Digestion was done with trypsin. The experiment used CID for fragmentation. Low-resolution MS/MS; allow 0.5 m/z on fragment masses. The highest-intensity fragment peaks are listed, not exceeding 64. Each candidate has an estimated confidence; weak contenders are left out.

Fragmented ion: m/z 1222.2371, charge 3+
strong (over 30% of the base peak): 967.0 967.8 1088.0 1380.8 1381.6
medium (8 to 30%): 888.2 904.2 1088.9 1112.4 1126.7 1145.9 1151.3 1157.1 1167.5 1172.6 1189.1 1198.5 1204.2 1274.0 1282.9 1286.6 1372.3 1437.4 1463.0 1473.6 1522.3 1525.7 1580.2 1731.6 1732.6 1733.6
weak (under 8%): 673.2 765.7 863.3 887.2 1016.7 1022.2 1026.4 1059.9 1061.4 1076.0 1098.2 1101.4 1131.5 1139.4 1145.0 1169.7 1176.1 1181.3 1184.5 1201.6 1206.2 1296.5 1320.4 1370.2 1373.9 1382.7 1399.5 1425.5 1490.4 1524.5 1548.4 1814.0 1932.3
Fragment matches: y7 = 863.3, y8 +Y = 1026.4, y15++ = 967.0, y18++ +GGQ = 1088.0, y21++ +EFL = 1282.9, y23++ +PV = 1380.8, y24++ +L = 1437.4, b8 = 904.2, b16 = 1731.6, b6-NH3 = 673.2, b8-NH3 = 887.2, y21-NH3++ or y21-H2O++ = 1274.0, b16 13C = 1732.6
What it could be: {"SMIDNETLPVEFLGGQPLC[+57.0215]MNQYYQILSSC[+57.0215]R isolated at M+1": "tentative", "SMIDN[+0.9840]ETLPVEFLGGQPLC[+57.0215]MNQYYQILSSC[+57.0215]R": "doubtful"}
Observed mass: 3663.689 Da (M+1 peak)